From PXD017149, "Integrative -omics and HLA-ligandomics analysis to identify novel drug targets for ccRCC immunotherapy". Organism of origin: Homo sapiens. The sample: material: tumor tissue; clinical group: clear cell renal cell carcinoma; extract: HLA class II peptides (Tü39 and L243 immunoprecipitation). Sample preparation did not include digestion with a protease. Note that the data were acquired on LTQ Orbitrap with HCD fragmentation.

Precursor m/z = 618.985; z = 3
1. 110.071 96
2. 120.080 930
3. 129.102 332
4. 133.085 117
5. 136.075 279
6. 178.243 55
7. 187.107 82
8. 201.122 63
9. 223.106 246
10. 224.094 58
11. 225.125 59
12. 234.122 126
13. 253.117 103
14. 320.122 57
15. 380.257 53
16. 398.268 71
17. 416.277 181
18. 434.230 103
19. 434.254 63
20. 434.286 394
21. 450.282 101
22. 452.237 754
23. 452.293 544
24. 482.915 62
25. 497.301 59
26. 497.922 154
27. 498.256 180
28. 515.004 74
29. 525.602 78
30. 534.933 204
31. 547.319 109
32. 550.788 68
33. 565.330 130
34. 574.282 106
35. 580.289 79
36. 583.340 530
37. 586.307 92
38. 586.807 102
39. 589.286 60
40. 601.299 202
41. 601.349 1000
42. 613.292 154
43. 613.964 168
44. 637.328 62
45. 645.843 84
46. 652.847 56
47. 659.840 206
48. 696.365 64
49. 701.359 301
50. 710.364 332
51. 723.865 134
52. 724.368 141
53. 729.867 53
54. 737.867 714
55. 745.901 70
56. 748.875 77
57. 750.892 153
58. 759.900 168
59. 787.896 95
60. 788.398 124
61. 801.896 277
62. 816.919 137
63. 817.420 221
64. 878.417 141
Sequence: DVKKLYHSEAFTVNFG
ID confidence: fairly confident
Mods: none; Formula: C86H127N21O25; Calculated mass: 1853.9312 Da; Share of listed intensity explained: 29%; Cleavages seen: 6 of 15; Protein match: Alpha-1-antitrypsin (SERPINA1, P01009); Location: 157-172; Taxon: Homo sapiens; Neutral mass: 1853.933 Da; Stretches of unproven order: D1-E9, F15-G16
Ions assigned: 120.080 imm F; 710.364 b12^2+; 701.359 b12-H2O^2+; 136.075 imm Y; 223.106 y2; 817.420 b14^2+ isotope; 659.840 b11^2+; 759.900 b13^2+; 750.892 b13-H2O^2+; 816.919 b14^2+; 586.807 b10^2+ isotope; 110.071 imm H; 586.307 b10^2+; 187.107 a2; 550.788 b9^2+; 320.122 y3-NH3